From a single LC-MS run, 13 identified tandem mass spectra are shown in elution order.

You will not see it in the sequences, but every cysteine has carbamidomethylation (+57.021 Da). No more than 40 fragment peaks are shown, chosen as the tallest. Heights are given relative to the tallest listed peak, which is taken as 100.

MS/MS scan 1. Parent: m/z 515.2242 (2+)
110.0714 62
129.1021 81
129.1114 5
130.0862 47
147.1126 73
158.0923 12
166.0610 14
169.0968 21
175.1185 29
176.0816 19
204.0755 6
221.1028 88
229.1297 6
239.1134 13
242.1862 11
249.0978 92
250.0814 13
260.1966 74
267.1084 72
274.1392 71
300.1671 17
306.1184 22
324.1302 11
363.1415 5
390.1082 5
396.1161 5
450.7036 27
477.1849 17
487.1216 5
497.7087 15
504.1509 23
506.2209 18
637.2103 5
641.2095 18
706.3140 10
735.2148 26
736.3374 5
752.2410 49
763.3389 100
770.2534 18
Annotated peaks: y1 (147.1126) | y2 (260.1966) | y6 (706.3140) | y7 (763.3389) | y8(2+) (450.7036) | b2 (267.1084) | b3 (324.1302) | b7 (770.2534) | y1-H2O (129.1021) | y1-NH3 (130.0862) | y2-H2O (242.1862) | b2-H2O (249.0978) | b3-H2O (306.1184) | b4-H2O (363.1415) | b5-H2O (477.1849) | b6-H2O (637.2103) | b7-H2O (752.2410) | a2 (239.1134) | precursor-H2O(2+) (506.2209) | int. NCD (390.1082) | imm. H (110.0714)
Assignment: EHGGNCDIK
Confidence: very high, 99%
Modified residues: only the fixed ones; Precursor mass error: -0.7 ppm; Order taken from the database: G4-D7

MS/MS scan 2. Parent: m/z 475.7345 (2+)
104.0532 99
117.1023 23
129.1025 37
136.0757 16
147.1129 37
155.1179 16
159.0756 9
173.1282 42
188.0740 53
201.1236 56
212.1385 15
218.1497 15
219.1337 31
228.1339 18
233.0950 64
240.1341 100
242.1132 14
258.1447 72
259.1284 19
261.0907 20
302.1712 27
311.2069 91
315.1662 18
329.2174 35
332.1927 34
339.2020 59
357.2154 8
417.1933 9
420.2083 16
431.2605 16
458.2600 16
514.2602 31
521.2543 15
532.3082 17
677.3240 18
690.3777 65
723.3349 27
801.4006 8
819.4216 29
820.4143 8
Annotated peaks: y1 (147.1129) | y4 (420.2083) | y5 (521.2543) | y7 (723.3349) | b2 (228.1339) | y1-H2O (129.1025) | y8-H2O(2+) (417.1933) | imm. M (104.0532)
Assignment: VQAMTDASK
Confidence: high, 95%
Modified residues: none; Precursor mass error: +0.6 ppm; Order taken from the database: V1-Q2, A3-M4, D6-S8

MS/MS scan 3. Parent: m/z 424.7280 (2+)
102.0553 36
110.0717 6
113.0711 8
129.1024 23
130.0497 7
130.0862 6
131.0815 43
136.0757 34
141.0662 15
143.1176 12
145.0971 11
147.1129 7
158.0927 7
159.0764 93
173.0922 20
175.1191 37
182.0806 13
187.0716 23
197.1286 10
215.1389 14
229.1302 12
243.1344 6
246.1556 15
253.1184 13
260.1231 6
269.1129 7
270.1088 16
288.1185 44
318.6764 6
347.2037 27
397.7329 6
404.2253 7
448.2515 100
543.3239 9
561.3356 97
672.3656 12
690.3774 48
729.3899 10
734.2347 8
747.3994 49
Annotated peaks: y1 (175.1191) | y2 (246.1556) | y3 (347.2037) | y4 (448.2515) | y5 (561.3356) | y6 (690.3774) | y7 (747.3994) | b2 (159.0764) | b3 (288.1185) | y1-NH3 (158.0927) | y2-NH3 (229.1302) | y5-H2O (543.3239) | y6-H2O (672.3656) | y7-H2O (729.3899) | b2-H2O (141.0662) | b3-H2O (270.1088) | a2 (131.0815) | a3 (260.1231) | int. TA-CO (145.0971) | int. TA (173.0922) | int. GE (187.0716) | int. LT-H2O (197.1286) | int. LT (215.1389) | int. EL (243.1344) | imm. E (102.0553)
Assignment: TGELTTAR
Confidence: very high, 99%
Modified residues: none; Precursor mass error: +1.8 ppm; Order taken from the database: none

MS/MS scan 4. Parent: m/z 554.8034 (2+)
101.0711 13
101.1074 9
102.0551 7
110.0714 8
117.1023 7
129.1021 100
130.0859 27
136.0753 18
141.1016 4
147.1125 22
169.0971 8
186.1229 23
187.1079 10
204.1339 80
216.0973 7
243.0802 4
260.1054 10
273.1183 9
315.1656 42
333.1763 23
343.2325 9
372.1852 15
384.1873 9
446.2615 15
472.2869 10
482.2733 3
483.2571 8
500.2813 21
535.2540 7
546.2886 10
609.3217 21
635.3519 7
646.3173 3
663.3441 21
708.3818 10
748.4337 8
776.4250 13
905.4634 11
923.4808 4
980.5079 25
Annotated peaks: y1 (147.1125) | y2 (204.1339) | y3 (333.1763) | y4 (446.2615) | y5 (609.3217) | y8 (923.4808) | y9 (980.5079) | b2 (186.1229) | b5 (500.2813) | b6 (663.3441) | b7 (776.4250) | b8 (905.4634) | y1-H2O (129.1021) | y1-NH3 (130.0859) | y2-NH3 (187.1079) | y3-H2O (315.1656) | b2-NH3 (169.0971) | b4-NH3 (384.1873) | b5-H2O (482.2733) | b5-NH3 (483.2571) | b6-NH3 (646.3173) | a1 (101.1074) | a5 (472.2869) | a6 (635.3519) | a7 (748.4337) | precursor-NH3(2+) (546.2886) | int. SQ (216.0973) | int. GSQ (273.1183) | int. GSQV (372.1852) | imm. Q (101.0711) | imm. E (102.0551) | imm. Y (136.0753)
Assignment: KGSQVYIEGK
Confidence: very high, 99%
Modified residues: none; Precursor mass error: -0.2 ppm; Order taken from the database: S3-V5

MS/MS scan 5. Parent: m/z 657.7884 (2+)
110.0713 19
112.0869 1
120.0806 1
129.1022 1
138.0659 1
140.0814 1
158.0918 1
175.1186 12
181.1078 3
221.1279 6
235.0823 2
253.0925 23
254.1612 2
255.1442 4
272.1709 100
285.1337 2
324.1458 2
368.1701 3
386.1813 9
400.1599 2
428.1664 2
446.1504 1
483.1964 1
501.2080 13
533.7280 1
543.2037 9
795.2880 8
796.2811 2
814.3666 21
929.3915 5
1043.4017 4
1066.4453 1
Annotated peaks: y1 (175.1186) | y2 (272.1709) | y7 (814.3666) | y8 (929.3915) | y9 (1066.4453) | y9(2+) (533.7280) | b3 (386.1813) | b4 (501.2080) | b9 (1043.4017) | y1-NH3 (158.0918) | y2-H2O (254.1612) | y2-NH3 (255.1442) | b3-H2O (368.1701) | b4-H2O (483.1964) | a2 (221.1279) | int. HD (253.0925) | int. FH (285.1337) | int. FHD (400.1599) | int. SQDD (446.1504) | int. PSQDD (543.2037) | imm. H (110.0713) | imm. R-NH3 (112.0869) | imm. F (120.0806)
Assignment: TFHDPSQDDPR
Confidence: very high, 99%
Modified residues: none; Precursor mass error: -1.1 ppm; Order taken from the database: T1-F2, P5-D9

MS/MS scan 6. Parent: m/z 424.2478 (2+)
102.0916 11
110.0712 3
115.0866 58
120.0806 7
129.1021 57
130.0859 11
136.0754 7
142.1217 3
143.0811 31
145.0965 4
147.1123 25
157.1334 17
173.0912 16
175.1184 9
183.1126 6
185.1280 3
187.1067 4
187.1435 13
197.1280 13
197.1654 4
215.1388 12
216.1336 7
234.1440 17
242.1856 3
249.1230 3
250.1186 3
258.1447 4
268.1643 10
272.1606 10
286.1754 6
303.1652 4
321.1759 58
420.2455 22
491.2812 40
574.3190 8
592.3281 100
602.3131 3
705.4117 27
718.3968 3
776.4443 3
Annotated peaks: y1 (147.1123) | y2 (234.1440) | y3 (321.1759) | y4 (420.2455) | y5 (491.2812) | y6 (592.3281) | y7 (705.4117) | y8 (776.4443) | b2 (143.0811) | y1-H2O (129.1021) | y1-NH3 (130.0859) | y2-H2O (216.1336) | y3-H2O (303.1652) | y6-H2O (574.3190) | a2 (115.0866) | int. TA-CO (145.0965) | int. AI-CO (157.1334) | int. TA (173.0912) | int. AI (185.1280) | int. VS (187.1067) | int. IT-CO (187.1435) | int. IT-H2O (197.1280) | int. IT (215.1388) | int. AVS (258.1447) | int. AIT-H2O (268.1643) | int. TAV (272.1606) | int. AIT (286.1754)
Assignment: AAITAVSSK
Confidence: very high, 99%
Modified residues: none; Precursor mass error: -0.0 ppm; Order taken from the database: none

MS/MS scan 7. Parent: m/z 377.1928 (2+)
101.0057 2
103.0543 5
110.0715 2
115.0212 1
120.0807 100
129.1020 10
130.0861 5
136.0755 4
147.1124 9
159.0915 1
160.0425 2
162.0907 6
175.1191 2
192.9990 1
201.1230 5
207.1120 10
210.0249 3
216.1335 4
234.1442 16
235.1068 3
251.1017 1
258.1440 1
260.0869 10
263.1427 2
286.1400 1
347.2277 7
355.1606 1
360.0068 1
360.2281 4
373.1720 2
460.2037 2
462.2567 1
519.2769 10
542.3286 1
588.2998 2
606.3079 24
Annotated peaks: y1 (147.1124) | y2 (234.1442) | y3 (347.2277) | y4 (462.2567) | y5 (519.2769) | y6 (606.3079) | b2 (235.1068) | y1-H2O (129.1020) | y1-NH3 (130.0861) | y2-H2O (216.1335) | y6-H2O (588.2998) | a2 (207.1120) | int. LS (201.1230) | int. SGD (260.0869) | int. GDL (286.1400) | int. SGDL (373.1720) | imm. F (120.0807)
Assignment: FSGDLSK
Confidence: very high, 99%
Modified residues: none; Precursor mass error: +0.8 ppm; Order taken from the database: none

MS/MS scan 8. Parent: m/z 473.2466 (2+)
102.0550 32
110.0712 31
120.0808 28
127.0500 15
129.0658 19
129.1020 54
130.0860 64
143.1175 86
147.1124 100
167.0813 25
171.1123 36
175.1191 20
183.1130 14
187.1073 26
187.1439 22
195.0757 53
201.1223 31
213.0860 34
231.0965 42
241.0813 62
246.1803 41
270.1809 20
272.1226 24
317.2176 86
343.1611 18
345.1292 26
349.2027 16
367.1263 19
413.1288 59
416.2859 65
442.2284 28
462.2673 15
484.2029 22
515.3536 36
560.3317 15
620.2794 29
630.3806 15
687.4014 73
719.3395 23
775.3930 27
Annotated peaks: y1 (147.1124) | y2 (246.1803) | y3 (317.2176) | y4 (416.2859) | y5 (515.3536) | y6 (630.3806) | y7 (687.4014) | y1-H2O (129.1020) | y1-NH3 (130.0860) | b2-H2O (241.0813) | b4-H2O (413.1288) | a1 (102.0550) | a2 (231.0965) | int. VA-CO (143.1175) | int. VA (171.1123) | int. VVA (270.1809) | int. GDV (272.1226)
Assignment: EEGDVVAVK
Confidence: very high, 99%
Modified residues: none; Precursor mass error: -3.0 ppm; Order taken from the database: none

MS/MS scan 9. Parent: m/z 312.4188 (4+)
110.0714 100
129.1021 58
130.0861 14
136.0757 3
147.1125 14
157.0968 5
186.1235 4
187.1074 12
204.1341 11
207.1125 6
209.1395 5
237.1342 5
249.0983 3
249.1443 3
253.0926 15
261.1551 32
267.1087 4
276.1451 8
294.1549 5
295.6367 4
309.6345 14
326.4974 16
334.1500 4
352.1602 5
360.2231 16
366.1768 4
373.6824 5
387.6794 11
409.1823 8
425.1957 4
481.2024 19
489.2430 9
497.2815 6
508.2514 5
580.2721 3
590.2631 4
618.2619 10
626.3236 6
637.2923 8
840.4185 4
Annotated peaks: y1 (147.1125) | y2 (204.1341) | y3 (261.1551) | y4 (360.2231) | y5 (497.2815) | y5(2+) (249.1443) | y6 (626.3236) | y8 (840.4185) | y9(2+) (489.2430) | y9(3+) (326.4974) | y1-H2O (129.1021) | y1-NH3 (130.0861) | y2-H2O (186.1235) | y2-NH3 (187.1074) | int. GV (157.0968) | int. VH-CO (209.1395) | int. VH (237.1342) | int. EH-H2O (249.0983) | int. HD (253.0926) | int. EH (267.1087) | int. GVH (294.1549) | int. VHD (352.1602) | int. VEH (366.1768) | int. GVHD (409.1823) | int. HDVE (481.2024) | imm. H (110.0714)
Assignment: LGVHDVEHVGGK
Confidence: very high, 99%
Modified residues: none; Precursor mass error: -0.4 ppm; Order taken from the database: L1-V3, D5-V6

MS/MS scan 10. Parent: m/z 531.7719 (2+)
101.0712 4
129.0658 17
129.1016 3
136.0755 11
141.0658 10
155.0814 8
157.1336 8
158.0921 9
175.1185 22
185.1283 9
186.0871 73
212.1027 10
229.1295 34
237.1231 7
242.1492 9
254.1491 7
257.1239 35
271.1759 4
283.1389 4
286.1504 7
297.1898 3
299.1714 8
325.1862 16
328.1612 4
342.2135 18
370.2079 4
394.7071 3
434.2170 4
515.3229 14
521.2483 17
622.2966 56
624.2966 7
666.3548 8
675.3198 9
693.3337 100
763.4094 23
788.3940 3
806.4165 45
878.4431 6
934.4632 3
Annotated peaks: y1 (175.1185) | y3 (434.2170) | y4 (521.2483) | y5 (622.2966) | y6 (693.3337) | y7 (806.4165) | b2 (129.0658) | b3 (186.0871) | b4 (257.1239) | b5 (370.2079) | y2-NH3 (286.1504) | y6-H2O (675.3198) | y7-H2O(2+) (394.7071) | a2 (101.0712) | a3 (158.0921) | a4 (229.1295) | a5 (342.2135) | int. AL-CO (157.1336) | int. AL (185.1283) | int. GAL (242.1492) | int. GGAL (299.1714)
Assignment: AGGALATSMQR
Confidence: very high, 99%
Modified residues: none; Precursor mass error: +0.4 ppm; Order taken from the database: A1-G2, M9-Q10

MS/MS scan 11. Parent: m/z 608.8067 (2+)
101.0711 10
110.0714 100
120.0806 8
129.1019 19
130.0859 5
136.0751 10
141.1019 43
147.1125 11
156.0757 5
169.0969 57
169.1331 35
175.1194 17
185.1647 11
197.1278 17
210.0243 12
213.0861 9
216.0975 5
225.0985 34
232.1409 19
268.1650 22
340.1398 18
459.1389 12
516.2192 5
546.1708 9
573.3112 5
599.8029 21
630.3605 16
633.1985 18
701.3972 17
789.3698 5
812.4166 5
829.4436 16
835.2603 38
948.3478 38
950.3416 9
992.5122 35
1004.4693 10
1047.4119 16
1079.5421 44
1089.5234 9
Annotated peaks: y1 (175.1194) | y2 (232.1409) | y6 (630.3605) | y7 (701.3972) | y8 (829.4436) | y9 (992.5122) | y10 (1079.5421) | b2 (225.0985) | b4 (516.2192) | y8-NH3 (812.4166) | precursor-H2O(2+) (599.8029) | imm. Q (101.0711) | imm. H (110.0714) | imm. Y (136.0751)
Assignment: HSYQAGVLEGR
Confidence: very high, 99%
Modified residues: none; Precursor mass error: -0.6 ppm; Order taken from the database: G6-E9

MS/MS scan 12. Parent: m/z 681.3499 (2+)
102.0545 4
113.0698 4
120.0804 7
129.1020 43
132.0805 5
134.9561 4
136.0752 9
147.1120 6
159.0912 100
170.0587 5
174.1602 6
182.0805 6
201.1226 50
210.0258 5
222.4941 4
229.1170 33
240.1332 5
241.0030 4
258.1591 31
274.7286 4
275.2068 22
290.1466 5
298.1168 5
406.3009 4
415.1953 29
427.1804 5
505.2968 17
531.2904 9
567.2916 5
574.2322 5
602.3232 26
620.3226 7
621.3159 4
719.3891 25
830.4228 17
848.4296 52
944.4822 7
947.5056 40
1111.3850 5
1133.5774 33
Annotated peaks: y1 (147.1120) | y2 (275.2068) | y4 (505.2968) | y5 (620.3226) | y6 (719.3891) | y7 (848.4296) | y8 (947.5056) | y9 (1133.5774) | y9(2+) (567.2916) | b2 (229.1170) | b3 (415.1953) | y1-H2O (129.1020) | y7-H2O (830.4228) | a2 (201.1226) | imm. E (102.0545) | imm. W (159.0912)
Assignment: VEWVEVDTEKK
Confidence: very high, 99%
Modified residues: none; Precursor mass error: -1.6 ppm; Order taken from the database: V1-E2, T8-E9

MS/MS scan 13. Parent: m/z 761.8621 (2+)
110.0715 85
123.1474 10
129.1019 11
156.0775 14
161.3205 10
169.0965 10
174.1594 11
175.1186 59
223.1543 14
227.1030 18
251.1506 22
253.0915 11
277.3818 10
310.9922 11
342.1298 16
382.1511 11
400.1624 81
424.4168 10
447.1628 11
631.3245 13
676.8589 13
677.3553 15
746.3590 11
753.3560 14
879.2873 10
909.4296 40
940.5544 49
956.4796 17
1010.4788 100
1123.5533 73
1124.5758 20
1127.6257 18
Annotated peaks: y1 (175.1186) | y6 (746.3590) | y7 (909.4296) | y8 (1010.4788) | y9 (1123.5533) | b3 (400.1624) | b3-H2O (382.1511) | precursor-NH3(2+) (753.3560) | int. HL-CO (223.1543) | int. HL (251.1506) | int. DH (253.0915) | imm. H (110.0715)
Assignment: FDHLTYDEVLDR
Confidence: high, 90%
Modified residues: none; Precursor mass error: -0.2 ppm; Order taken from the database: F1-H3, D7-D11

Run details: For digestion, trypsin was used. The data come from Q Exactive.